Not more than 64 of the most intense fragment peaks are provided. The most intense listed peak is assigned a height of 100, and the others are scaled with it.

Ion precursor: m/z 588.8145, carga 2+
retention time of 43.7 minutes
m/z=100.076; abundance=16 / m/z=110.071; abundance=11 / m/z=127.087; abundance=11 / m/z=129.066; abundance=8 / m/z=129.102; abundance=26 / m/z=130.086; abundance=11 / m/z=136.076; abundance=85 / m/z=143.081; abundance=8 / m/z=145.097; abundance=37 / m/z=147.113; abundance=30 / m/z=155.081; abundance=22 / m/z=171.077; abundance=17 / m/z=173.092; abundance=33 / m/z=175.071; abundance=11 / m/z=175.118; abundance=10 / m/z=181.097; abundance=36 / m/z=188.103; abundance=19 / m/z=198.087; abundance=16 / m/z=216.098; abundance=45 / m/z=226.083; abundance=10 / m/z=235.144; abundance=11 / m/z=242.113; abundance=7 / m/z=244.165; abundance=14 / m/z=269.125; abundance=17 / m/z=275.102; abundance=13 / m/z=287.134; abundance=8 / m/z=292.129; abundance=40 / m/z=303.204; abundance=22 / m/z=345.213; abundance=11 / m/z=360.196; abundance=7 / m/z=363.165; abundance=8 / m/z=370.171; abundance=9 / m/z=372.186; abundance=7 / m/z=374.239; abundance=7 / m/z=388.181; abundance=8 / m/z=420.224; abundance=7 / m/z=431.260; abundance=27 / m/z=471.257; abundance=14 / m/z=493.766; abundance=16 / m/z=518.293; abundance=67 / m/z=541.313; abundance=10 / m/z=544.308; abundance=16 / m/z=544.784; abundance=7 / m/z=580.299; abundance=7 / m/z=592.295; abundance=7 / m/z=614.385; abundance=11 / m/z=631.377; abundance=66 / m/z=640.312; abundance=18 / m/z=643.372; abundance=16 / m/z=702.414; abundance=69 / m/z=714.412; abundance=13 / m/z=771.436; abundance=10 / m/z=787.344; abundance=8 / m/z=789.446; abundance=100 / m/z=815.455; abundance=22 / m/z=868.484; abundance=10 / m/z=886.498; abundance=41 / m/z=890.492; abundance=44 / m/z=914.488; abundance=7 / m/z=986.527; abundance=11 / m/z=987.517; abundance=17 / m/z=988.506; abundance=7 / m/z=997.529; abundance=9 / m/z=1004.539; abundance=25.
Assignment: ATNTSALSGAGVK
Match probability: 0.99
Modifications: none | Calculated monoisotopic mass: 1175.6146 Da | Bonds covered: 10 of 12 | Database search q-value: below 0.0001 | Protein match: Sorting nexin-2 (DPMN_100729, A0A9D4LGF3) | Location: 270-282 | Observed mass: 1175.614 Da | Order not shown by the fragments: A1-T2, G11-V12
Fragment assignments:
- y(1), 147.113
- y(3), 303.204
- y(4), 374.239
- y(5), 431.260
- y(6), 518.293
- y(7), 631.377
- y(8), 702.414
- y(9), 789.446
- y(10), 890.492
- y(11), 1004.539
- b(2), 173.092
- b(3), 287.134
- b(4), 388.181
- y(1)-H2O, 129.102
- y(1)-NH3, 130.086
- y(9)-H2O, 771.436
- y(11)-H2O, 986.527
- y(11)-NH3, 987.517
- y(11)-H2O 2+, 493.766
- y(12)-NH3 2+, 544.784
- b(2)-H2O, 155.081
- b(3)-H2O, 269.125
- b(4)-H2O, 370.171
- a(2), 145.097
- prec-NH3 2+, 580.299
- int. GA, 129.066
- int. TN-CO, 188.103
- int. TN-H2O, 198.087
- int. TN, 216.098

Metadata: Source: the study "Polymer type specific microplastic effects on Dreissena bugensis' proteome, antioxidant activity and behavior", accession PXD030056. This one is from Dreissena rostriformis bugensis. Conditions of this sample: material: digestive gland. For digestion, trypsin was used. Mass spectrometer used: Q Exactive HF-X.